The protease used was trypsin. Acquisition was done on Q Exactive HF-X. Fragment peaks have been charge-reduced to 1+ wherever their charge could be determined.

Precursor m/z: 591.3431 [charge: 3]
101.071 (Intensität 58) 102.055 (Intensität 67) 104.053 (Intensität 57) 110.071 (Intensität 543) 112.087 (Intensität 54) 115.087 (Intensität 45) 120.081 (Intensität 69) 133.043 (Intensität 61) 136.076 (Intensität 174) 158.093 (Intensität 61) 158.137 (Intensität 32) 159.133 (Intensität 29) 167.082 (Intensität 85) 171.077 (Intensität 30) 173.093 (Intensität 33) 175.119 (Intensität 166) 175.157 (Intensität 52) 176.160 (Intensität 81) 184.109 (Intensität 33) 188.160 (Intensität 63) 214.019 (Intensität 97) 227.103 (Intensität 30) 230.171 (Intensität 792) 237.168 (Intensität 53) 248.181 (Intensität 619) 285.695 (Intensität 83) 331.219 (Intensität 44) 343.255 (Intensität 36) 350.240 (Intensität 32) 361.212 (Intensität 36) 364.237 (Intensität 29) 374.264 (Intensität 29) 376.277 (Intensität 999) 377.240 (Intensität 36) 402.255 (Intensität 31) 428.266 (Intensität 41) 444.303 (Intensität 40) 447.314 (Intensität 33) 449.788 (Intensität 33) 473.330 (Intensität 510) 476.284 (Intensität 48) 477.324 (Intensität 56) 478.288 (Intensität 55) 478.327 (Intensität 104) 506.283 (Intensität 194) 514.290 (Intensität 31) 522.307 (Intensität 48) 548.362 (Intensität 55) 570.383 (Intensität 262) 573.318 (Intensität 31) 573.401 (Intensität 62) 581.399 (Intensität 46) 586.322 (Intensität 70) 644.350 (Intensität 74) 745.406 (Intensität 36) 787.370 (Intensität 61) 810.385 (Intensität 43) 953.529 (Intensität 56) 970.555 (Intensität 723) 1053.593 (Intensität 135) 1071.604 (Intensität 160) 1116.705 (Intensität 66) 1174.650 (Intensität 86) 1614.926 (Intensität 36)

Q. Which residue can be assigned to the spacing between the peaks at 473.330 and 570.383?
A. The gap amounts to 97.053; the matching residue is proline (P) at residue mass 97.053.

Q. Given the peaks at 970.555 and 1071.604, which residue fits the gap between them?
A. The step is 101.049; threonine (T) has residue mass 101.048 and matches it.

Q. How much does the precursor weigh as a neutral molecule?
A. That works out to 1771.007 Da: (m/z − 1.00728) × 3.

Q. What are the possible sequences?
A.
#1 (tmt)-RIVEQDTMPPK(tmt) (99%)

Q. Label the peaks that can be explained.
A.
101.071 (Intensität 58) [Imm-Q] 102.055 (Intensität 67) [Imm-E] 104.053 (Intensität 57) [Imm-M] 110.071 (Intensität 543) [none] 112.087 (Intensität 54) [Imm-R-NH3] 115.087 (Intensität 45) [none] 120.081 (Intensität 69) [none] 133.043 (Intensität 61) [none] 136.076 (Intensität 174) [none] 158.093 (Intensität 61) [none] 158.137 (Intensität 32) [none] 159.133 (Intensität 29) [none] 167.082 (Intensität 85) [none] 171.077 (Intensität 30) [none] 173.093 (Intensität 33) [none] 175.119 (Intensität 166) [none] 175.157 (Intensität 52) [none] 176.160 (Intensität 81) [none] 184.109 (Intensität 33) [none] 188.160 (Intensität 63) [none] 214.019 (Intensität 97) [none] 227.103 (Intensität 30) [none] 230.171 (Intensität 792) [intact tag] 237.168 (Intensität 53) [y2++] 248.181 (Intensität 619) [none] 285.695 (Intensität 83) [y3++] 331.219 (Intensität 44) [none] 343.255 (Intensität 36) [none] 350.240 (Intensität 32) [none] 361.212 (Intensität 36) [none] 364.237 (Intensität 29) [b4++] 374.264 (Intensität 29) [none] 376.277 (Intensität 999) [y1] 377.240 (Intensität 36) [none] 402.255 (Intensität 31) [none] 428.266 (Intensität 41) [b5++] 444.303 (Intensität 40) [none] 447.314 (Intensität 33) [none] 449.788 (Intensität 33) [none] 473.330 (Intensität 510) [y2] 476.284 (Intensität 48) [none] 477.324 (Intensität 56) [none] 478.288 (Intensität 55) [none] 478.327 (Intensität 104) [none] 506.283 (Intensität 194) [none] 514.290 (Intensität 31) [none] 522.307 (Intensität 48) [none] 548.362 (Intensität 55) [none] 570.383 (Intensität 262) [y3] 573.318 (Intensität 31) [none] 573.401 (Intensität 62) [none] 581.399 (Intensität 46) [b3-NH3] 586.322 (Intensität 70) [none] 644.350 (Intensität 74) [none] 745.406 (Intensität 36) [none] 787.370 (Intensität 61) [none] 810.385 (Intensität 43) [none] 953.529 (Intensität 56) [b6-NH3] 970.555 (Intensität 723) [b6] 1053.593 (Intensität 135) [b7-H2O] 1071.604 (Intensität 160) [b7] 1116.705 (Intensität 66) [none] 1174.650 (Intensität 86) [none] 1614.926 (Intensität 36) [none]

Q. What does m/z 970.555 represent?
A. It is b6 at m/z 970.555: the first 6 residues (RIVEQD), charge 1+.

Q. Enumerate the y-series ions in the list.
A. y1, y2 and y3.

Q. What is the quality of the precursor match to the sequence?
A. Calculated m/z: 591.3429; error: +0.4 ppm.